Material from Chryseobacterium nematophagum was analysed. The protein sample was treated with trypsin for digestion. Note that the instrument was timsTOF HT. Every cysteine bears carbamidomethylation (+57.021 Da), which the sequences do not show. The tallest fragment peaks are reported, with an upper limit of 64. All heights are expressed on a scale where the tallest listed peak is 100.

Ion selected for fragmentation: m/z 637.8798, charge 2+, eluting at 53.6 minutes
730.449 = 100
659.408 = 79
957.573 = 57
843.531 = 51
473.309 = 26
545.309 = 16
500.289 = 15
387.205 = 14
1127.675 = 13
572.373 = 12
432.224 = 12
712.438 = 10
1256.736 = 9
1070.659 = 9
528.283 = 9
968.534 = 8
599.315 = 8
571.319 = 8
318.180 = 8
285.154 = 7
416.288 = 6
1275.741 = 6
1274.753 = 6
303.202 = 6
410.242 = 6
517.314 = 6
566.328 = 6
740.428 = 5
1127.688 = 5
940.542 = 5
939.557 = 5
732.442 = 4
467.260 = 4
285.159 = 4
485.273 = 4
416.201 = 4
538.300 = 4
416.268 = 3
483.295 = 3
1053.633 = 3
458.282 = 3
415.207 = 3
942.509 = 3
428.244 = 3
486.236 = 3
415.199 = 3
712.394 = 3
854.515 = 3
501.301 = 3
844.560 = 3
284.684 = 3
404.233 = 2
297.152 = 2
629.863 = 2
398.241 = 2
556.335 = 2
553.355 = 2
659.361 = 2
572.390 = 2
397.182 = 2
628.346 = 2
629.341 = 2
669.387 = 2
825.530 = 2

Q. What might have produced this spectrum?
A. FGLNLASVGLGVK
Confidence: confident

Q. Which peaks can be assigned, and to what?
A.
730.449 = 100 [y8]
659.408 = 79 [y7]
957.573 = 57 [y10]
843.531 = 51 [y9]
473.309 = 26 [y5]
545.309 = 16 [b5]
500.289 = 15 [?]
387.205 = 14 [?]
1127.675 = 13 [y12]
572.373 = 12 [y6]
432.224 = 12 [b4]
712.438 = 10 [y8-H2O]
1256.736 = 9 [?]
1070.659 = 9 [y11]
528.283 = 9 [b5-NH3]
968.534 = 8 [?]
599.315 = 8 [b6-NH3]
571.319 = 8 [?]
318.180 = 8 [b3]
285.154 = 7 [int. GLN]
416.288 = 6 [y4]
1275.741 = 6 [?]
1274.753 = 6 [precursor]
303.202 = 6 [y3]
410.242 = 6 [?]
517.314 = 6 [a5]
566.328 = 6 [?]
740.428 = 5 [?]
1127.688 = 5 [?]
940.542 = 5 [y10-NH3]
939.557 = 5 [y10-H2O]
732.442 = 4 [?]
467.260 = 4 [?]
285.159 = 4 [?]
485.273 = 4 [?]
416.201 = 4 [?]
538.300 = 4 [?]
416.268 = 3 [?]
483.295 = 3 [?]
1053.633 = 3 [y11-NH3]
458.282 = 3 [?]
415.207 = 3 [?]
942.509 = 3 [?]
428.244 = 3 [?]
486.236 = 3 [?]
415.199 = 3 [b4-NH3]
712.394 = 3 [?]
854.515 = 3 [?]
501.301 = 3 [?]
844.560 = 3 [?]
284.684 = 3 [?]
404.233 = 2 [a4]
297.152 = 2 [?]
629.863 = 2 [?]
398.241 = 2 [int. GLNL]
556.335 = 2 [?]
553.355 = 2 [?]
659.361 = 2 [?]
572.390 = 2 [?]
397.182 = 2 [?]
628.346 = 2 [?]
629.341 = 2 [?]
669.387 = 2 [?]
825.530 = 2 [y9-H2O]

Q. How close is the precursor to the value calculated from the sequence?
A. Expected m/z 637.8770; deviation +4.4 ppm.

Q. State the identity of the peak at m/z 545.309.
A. The signal at m/z 545.309 is annotated b5: the first 5 residues (FGLNL), charge 1+.

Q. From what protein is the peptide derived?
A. Porin family protein (D1631_11700, A0A3M7TJU4), residues 185 to 197; the same sequence is also encoded elsewhere (other genes: 1).